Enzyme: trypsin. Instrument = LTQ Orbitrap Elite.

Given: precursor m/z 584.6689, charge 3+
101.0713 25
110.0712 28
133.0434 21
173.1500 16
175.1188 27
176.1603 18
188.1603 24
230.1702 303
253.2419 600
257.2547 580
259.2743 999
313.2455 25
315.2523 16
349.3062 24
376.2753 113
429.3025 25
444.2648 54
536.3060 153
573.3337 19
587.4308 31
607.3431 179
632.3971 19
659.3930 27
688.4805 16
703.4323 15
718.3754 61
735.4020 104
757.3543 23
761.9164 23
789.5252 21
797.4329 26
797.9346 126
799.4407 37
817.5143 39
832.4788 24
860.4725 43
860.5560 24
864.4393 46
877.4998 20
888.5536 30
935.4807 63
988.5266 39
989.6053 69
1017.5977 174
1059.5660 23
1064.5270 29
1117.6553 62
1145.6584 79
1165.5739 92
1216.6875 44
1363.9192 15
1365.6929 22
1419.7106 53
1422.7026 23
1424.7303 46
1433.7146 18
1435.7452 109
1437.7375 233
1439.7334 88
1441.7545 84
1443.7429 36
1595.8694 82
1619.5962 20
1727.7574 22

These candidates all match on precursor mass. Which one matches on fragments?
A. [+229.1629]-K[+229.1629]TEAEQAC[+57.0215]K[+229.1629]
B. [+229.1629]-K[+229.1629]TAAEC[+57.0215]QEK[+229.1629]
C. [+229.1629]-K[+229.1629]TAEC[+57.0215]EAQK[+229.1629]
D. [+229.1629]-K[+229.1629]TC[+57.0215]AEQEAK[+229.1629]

Selected: A, [+229.1629]-K[+229.1629]TEAEQAC[+57.0215]K[+229.1629].

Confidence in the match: 99%
Peak annotations: 101.0713: Q immonium, 133.0434: C(cam) immonium, 230.1702: whole tag, 376.2753: y1, 536.3060: y2, 573.3337: b6++, 587.4308: b1, 607.3431: y3, 688.4805: b2, 718.3754: y4-NH3, 735.4020: y4, 789.5252: a3, 817.5143: b3, 860.5560: a4, 864.4393: y5, 888.5536: b4, 935.4807: y6, 989.6053: a5, 1017.5977: b5, 1064.5270: y7, 1117.6553: a6, 1145.6584: b6, 1165.5739: y8, 1216.6875: b7